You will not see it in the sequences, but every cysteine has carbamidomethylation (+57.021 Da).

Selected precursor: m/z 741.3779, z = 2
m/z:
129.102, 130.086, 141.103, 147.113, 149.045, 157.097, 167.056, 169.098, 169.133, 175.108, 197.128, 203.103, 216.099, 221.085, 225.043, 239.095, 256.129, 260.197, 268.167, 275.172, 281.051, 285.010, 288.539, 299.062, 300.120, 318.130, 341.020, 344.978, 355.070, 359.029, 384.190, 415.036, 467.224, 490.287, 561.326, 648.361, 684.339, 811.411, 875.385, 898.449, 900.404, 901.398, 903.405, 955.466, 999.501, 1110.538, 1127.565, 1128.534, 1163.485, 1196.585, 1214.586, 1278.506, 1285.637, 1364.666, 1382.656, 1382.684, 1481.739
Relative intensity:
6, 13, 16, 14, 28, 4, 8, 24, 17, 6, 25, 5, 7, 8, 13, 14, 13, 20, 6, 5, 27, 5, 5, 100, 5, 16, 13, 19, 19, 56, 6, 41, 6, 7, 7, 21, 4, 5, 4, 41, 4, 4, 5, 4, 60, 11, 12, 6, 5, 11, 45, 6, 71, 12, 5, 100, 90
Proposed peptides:
#1 VPASQTSYSATELK (high, 99%)
PTMs: none | Formula: C64H104N16O24 | Calculated mass: 1480.7409 Da | Intensity explained: 52% | Bonds covered: 12 of 13 | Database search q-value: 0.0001 | Measured neutral mass: 1480.741 Da | Residues the ladder does not order: T11-E12
Interpreted peaks:
| m/z | ion |
|---|---|
| 147.113 | y_1 +K |
| 260.197 | y_2 +L |
| 490.287 | y_4 +TE |
| 561.326 | y_5 +A |
| 648.361 | y_6 +S |
| 811.411 | y_7 +Y |
| 898.449 | y_8 +S |
| 999.501 | y_9 +T |
| 1127.565 | y_10 +Q |
| 1214.586 | y_11 +S |
| 1285.637 | y_12 +A |
| 1382.684 | y_13 +P |
| 197.128 | b_2 +VP |
| 268.167 | b_3 +A |
| 129.102 | y_1-18 |
| 130.086 | y_1-17 |
| 1110.538 | y_10-17 |
| 1196.585 | y_11-18 |
| 1364.666 | y_13-18 |
| 169.133 | a_2 |
| 141.103 | PA-28 internal |
| 169.098 | PA internal |
| 216.099 | SQ internal |
| 256.129 | PAS internal |
| 384.190 | PASQ internal |

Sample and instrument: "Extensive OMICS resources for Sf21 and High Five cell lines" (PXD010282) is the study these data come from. The study's record names Spodoptera frugiperda and Trichoplusia ni. Recorded for this sample: strain: High Five; material: cells; extract: tryptic peptides, high pH reversed-phase prefractionated; method: MaxQuant Andromeda peak list, HCD FTMS. The digesting enzyme was trypsin. Multiply charged fragments may be listed at their singly charged m/z, since the data were charge-deconvoluted.